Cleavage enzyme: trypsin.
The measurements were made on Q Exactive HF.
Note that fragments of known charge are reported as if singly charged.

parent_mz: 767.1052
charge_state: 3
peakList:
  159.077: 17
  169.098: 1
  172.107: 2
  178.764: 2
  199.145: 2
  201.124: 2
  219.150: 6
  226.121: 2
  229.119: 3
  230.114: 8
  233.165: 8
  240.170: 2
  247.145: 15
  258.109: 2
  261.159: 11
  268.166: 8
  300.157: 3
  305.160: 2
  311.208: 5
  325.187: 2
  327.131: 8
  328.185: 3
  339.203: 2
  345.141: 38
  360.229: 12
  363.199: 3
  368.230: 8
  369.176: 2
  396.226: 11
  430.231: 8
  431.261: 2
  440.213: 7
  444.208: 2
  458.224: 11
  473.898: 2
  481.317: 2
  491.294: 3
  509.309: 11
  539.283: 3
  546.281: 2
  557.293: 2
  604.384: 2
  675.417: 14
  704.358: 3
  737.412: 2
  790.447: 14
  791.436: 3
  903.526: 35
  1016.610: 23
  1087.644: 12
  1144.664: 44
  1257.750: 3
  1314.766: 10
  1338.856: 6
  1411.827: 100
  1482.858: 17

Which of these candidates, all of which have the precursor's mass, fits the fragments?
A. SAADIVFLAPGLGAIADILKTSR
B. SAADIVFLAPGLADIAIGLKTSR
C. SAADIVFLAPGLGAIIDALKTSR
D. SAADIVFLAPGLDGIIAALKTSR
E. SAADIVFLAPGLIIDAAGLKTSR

C
Tally of matched b and y ions: 17 for A, 14 for B, 19 for C, 15 for D and 14 for E.

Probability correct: 99%
Ion assignments:
159.077	b(2)
169.098	int AP
201.124	int DI-CO
219.150	int VF-CO
226.121	int APG
229.119	int DI
230.114	b(3)
233.165	int FL-CO
247.145	int VF
258.109	int AAD
261.159	int FL
268.166	int PGL
300.157	int ADI
325.187	int PGLG
327.131	b(4)-H2O
328.185	int DIV
339.203	int LAPG
345.141	b(4)
360.229	int IVF
363.199	y(3)
396.226	int PGLGA
430.231	a(5)
440.213	b(5)-H2O
458.224	b(5)
491.294	y(4)
509.309	int PGLGAI
539.283	b(6)-H2O
557.293	b(6)
604.384	y(5)
675.417	y(6)
704.358	b(7)
790.447	y(7)
903.526	y(8)
1016.610	y(9)
1087.644	y(10)
1144.664	y(11)
1257.750	y(12)
1314.766	y(13)
1411.827	y(14)
1482.858	y(15)